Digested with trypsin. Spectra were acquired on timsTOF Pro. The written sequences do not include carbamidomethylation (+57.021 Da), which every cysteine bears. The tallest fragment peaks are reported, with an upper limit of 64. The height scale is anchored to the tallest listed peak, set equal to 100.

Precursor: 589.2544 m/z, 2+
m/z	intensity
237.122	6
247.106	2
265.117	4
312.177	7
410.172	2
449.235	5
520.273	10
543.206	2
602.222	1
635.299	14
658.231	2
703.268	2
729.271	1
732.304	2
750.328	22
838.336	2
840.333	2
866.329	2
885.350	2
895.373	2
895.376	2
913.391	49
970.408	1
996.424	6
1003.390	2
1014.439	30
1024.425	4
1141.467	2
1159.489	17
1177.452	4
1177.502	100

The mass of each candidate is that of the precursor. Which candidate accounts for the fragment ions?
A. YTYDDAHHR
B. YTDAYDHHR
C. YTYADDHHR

Answer: A

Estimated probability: 99%
Fragment assignments:
mz,ion
237.122,a(2)
247.106,b(2)-H2O
265.117,b(2)
312.177,y(2)
410.172,b(3)-H2O
449.235,y(3)
520.273,y(4)
543.206,b(4)
635.299,y(5)
658.231,b(5)
729.271,b(6)
750.328,y(6)
838.336,a(7)
866.329,b(7)
895.376,y(7)-H2O
913.391,y(7)
996.424,y(8)-H2O
1003.390,b(8)
1014.439,y(8)
1177.502,parent